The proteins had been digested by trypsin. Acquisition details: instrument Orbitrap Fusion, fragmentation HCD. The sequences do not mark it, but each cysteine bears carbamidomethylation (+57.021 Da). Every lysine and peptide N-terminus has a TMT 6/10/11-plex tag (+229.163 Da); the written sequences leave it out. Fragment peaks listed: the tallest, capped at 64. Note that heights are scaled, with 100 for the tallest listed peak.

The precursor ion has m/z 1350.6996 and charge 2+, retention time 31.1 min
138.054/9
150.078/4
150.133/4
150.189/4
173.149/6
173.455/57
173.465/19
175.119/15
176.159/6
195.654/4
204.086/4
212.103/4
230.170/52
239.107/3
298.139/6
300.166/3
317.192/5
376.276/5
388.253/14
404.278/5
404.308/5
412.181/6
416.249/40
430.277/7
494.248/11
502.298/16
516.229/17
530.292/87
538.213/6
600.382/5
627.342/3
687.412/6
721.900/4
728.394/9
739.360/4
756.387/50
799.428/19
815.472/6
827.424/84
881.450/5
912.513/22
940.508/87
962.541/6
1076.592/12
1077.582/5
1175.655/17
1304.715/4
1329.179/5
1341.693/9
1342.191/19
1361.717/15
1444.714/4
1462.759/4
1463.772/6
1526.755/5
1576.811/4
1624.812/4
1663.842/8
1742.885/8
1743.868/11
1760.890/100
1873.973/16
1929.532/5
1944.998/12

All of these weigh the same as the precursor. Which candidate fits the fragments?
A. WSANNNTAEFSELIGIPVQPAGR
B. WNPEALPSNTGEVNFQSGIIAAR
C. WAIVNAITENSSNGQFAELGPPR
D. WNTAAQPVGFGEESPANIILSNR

WNPEALPSNTGEVNFQSGIIAAR, labeled B. Count the b and y ions that match: 2 for A, 23 for B, 3 for C and 3 for D.

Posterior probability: 0.99
Marked peaks: 175.119 = y1, 317.192 = y3, 430.277 = y4, 600.382 = y6, 687.412 = y7, 815.472 = y8, 962.541 = y9, 1076.592 = y10, 1175.655 = y11, 1361.717 = y13, 1462.759 = y14, 1576.811 = y15, 1663.842 = y16, 1760.890 = y17, 1873.973 = y18, 1944.998 = y19, 416.249 = b1, 530.292 = b2, 627.342 = b3, 756.387 = b4, 827.424 = b5, 940.508 = b6, 1624.812 = b13, 300.166 = y3-NH3, 1742.885 = y17-H2O, 1743.868 = y17-NH3, 739.360 = b4-NH3, 388.253 = a1, 502.298 = a2, 728.394 = a4, 799.428 = a5, 912.513 = a6, 1341.693 = precursor-H2O²⁺, 1342.191 = precursor-NH3²⁺, 212.103 = internal NP, 298.139 = internal PEA, 412.181 = internal NPEA, 230.170 = cleaved tag, 1463.772 = y14 13C